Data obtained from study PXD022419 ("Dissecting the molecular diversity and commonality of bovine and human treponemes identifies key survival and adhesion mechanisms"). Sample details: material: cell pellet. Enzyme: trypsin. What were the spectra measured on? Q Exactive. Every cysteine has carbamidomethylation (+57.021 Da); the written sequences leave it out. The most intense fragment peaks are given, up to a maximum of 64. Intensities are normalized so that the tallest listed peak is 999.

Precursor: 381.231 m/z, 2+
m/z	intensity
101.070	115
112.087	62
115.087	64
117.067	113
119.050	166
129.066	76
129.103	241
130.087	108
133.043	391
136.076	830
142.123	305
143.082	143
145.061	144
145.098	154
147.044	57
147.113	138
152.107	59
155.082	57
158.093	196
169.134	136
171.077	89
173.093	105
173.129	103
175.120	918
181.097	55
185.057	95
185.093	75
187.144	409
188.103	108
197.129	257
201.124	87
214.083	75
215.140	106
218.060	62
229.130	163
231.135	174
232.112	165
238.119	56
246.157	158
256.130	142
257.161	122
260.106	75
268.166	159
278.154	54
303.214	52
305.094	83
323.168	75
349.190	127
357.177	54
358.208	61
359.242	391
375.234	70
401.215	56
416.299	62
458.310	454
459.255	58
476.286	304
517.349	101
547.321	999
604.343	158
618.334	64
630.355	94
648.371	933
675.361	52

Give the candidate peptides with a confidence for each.
ITATTVR [secure, 99%]

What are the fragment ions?
y1 175.120, y3 375.234, y4 476.286, y5 547.321, y6 648.371, b2 215.140, y1-NH3 158.093, y2-NH3 257.161, y3-NH3 358.208, y4-NH3 459.255, y6-H2O 630.355, b2-H2O 197.129, b3-H2O 268.166, a2 187.144, internal-TA-CO 145.098, internal-TA-H2O 155.082, internal-TA 173.093, internal-TV-CO 173.129, internal-TV 201.124, imm R-NH3 112.087
Probably mixed in: SGCVIAR/2 at m/z 381.70, with b2 145.061, y2 246.157, b3 305.094, y3 359.242, y4 458.310, y6 675.361